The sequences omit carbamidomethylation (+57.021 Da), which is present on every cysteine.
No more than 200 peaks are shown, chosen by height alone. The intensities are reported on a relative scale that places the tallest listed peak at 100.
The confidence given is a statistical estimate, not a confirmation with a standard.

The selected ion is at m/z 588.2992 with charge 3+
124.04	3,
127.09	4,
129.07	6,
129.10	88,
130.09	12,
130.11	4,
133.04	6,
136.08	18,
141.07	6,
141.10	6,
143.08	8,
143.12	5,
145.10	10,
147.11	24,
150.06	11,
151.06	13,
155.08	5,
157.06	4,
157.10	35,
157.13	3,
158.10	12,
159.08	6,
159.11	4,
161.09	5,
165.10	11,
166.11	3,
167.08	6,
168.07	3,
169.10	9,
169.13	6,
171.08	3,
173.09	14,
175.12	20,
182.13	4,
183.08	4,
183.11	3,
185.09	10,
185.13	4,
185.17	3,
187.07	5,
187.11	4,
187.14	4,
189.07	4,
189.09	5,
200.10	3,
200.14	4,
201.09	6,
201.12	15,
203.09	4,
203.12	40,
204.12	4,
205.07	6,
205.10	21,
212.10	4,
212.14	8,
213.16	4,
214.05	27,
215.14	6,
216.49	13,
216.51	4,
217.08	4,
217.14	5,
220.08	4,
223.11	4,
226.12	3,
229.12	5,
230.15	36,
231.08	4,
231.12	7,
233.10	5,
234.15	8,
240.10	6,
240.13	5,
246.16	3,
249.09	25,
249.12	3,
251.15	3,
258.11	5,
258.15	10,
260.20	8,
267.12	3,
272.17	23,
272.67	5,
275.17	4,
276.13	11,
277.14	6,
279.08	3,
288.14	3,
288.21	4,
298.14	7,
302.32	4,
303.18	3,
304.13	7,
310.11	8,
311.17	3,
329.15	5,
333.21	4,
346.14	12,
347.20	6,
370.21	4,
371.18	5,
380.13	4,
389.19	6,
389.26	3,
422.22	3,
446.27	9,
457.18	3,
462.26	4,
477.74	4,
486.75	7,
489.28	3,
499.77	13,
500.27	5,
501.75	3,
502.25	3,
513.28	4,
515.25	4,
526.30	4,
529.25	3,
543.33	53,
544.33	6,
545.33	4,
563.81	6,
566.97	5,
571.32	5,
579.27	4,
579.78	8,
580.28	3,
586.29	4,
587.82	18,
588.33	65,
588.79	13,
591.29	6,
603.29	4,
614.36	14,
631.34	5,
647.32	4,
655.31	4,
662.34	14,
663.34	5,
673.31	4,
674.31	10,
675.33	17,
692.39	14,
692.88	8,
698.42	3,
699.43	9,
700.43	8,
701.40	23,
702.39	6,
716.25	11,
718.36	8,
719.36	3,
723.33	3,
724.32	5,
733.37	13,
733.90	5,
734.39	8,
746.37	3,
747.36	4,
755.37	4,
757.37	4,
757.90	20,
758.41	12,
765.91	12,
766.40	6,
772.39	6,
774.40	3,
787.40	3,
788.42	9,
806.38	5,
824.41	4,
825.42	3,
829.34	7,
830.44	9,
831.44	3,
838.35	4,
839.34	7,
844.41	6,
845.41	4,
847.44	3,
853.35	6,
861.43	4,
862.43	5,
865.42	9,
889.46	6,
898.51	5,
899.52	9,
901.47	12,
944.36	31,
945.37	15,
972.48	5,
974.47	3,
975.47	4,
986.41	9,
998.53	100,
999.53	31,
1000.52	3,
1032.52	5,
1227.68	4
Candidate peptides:
1) TM[+15.9949]MGVTKPAESAPGTIR [moderate, 75%]
2) TMM[+15.9949]GVTKPAESAPGTIR [very weak, 25%]
From protein: nucleoside-diphosphate kinase (QR46_3712, A0A132NRF6) | Location: 88-104 | Protein's organism: Giardia duodenalis | Measured neutral mass: 1761.876 Da
Assigned peaks for the leading candidate:
| m/z | ion |
|---|---|
| 175.12 | y(1) |
| 185.09 | b(2)-CH4SO |
| 226.12 | int. APG |
| 231.08 | b(2)-H2O |
| 240.13 | int. GVT-H2O |
| 249.09 | b(2) |
| 258.15 | int. GVT |
| 272.17 | y(5)++ |
| 272.67 | y(5)++ iso1 |
| 288.14 | int. MGV |
| 288.21 | y(2) |
| 298.14 | int. PAE |
| 380.13 | b(3) |
| 389.19 | int. MGVT |
| 389.26 | y(3) |
| 446.27 | y(4) |
| 499.77 | y(10)++ |
| 500.27 | y(10)++ iso1 |
| 526.30 | y(5)-NH3 |
| 543.33 | y(5) |
| 544.33 | y(5) iso1 |
| 545.33 | y(5) iso2 |
| 563.81 | y(11)++ |
| 566.97 | precursor-CH4SO+++ |
| 614.36 | y(6) |
| 692.39 | y(14)++ |
| 692.88 | y(14)++ iso1 |
| 701.40 | y(7) |
| 747.36 | b(7)-H2O |
| 757.90 | y(15)++ |
| 758.41 | y(15)++ iso1 |
| 830.44 | y(8) |
| 844.41 | b(8)-H2O |
| 845.41 | b(8)-H2O iso1 |
| 862.43 | b(8) |
| 901.47 | y(9) |
| 998.53 | y(10) |
| 999.53 | y(10) iso1 |
| 1227.68 | y(12) |

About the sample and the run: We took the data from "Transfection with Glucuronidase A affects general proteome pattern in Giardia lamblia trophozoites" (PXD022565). The biological material was derived from Giardia duodenalis assemblage B. Conditions of this sample: strain: WBC6; material: trophozoites; genotype: wild type (untransfected); medium: modified TYI-S-33. Protein digestion was performed with trypsin. The peptide ions were fragmented by HCD; the mass spectrometer was Q Exactive HF.